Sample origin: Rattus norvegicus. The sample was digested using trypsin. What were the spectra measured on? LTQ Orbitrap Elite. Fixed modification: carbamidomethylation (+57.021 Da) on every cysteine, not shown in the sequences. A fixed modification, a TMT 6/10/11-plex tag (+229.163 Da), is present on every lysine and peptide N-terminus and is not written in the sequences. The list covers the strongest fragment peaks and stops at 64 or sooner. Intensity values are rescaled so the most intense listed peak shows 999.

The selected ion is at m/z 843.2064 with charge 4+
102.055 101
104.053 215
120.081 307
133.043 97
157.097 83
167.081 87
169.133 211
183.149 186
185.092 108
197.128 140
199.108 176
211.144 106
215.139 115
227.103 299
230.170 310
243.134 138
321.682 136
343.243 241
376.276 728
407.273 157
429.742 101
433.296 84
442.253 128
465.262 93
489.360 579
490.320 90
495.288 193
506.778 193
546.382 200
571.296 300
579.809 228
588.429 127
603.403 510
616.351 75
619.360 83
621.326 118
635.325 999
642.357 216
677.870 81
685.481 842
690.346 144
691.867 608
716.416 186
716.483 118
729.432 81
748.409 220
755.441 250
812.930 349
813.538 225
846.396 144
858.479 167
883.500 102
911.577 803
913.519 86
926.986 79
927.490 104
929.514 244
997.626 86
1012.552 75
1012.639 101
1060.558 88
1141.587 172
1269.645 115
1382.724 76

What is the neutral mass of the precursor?
Take the m/z, subtract 1.00728, multiply what remains by 4, and you get 3368.796 Da.

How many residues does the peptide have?
Length: 24 residues.

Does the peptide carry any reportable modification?
None to report.

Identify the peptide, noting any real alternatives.
QHFIQEEQILEIDCTMLTPEPVLK, probability 99%

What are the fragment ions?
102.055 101 E immonium
104.053 215 M immonium
120.081 307 F immonium
133.043 97 C(cam) immonium
157.097 83 unknown
167.081 87 unknown
169.133 211 PV-28 internal
183.149 186 unknown
185.092 108 unknown
197.128 140 PV internal
199.108 176 TP internal
211.144 106 unknown
215.139 115 LT internal
227.103 299 PE internal
230.170 310 tag ion
243.134 138 LE internal
321.682 136 b3^2
343.243 241 y4^2
376.276 728 y1
407.273 157 unknown
429.742 101 unknown
433.296 84 unknown
442.253 128 b5^2
465.262 93 unknown
489.360 579 y2
490.320 90 unknown
495.288 193 b2
506.778 193 b6^2
546.382 200 unknown
571.296 300 b7^2
579.809 228 unknown
588.429 127 y3
603.403 510 unknown
616.351 75 unknown
619.360 83 unknown
621.326 118 unknown
635.325 999 b8^2
642.357 216 b3
677.870 81 unknown
685.481 842 y4
690.346 144 unknown
691.867 608 b9^2
716.416 186 unknown
716.483 118 unknown
729.432 81 unknown
748.409 220 b10^2
755.441 250 b4
812.930 349 b11^2
813.538 225 unknown
846.396 144 unknown
858.479 167 unknown
883.500 102 b5
911.577 803 y6
913.519 86 unknown
926.986 79 b13^2
927.490 104 b13^2+i
929.514 244 unknown
997.626 86 unknown
1012.552 75 unknown
1012.639 101 unknown
1060.558 88 unknown
1141.587 172 b7
1269.645 115 b8
1382.724 76 b9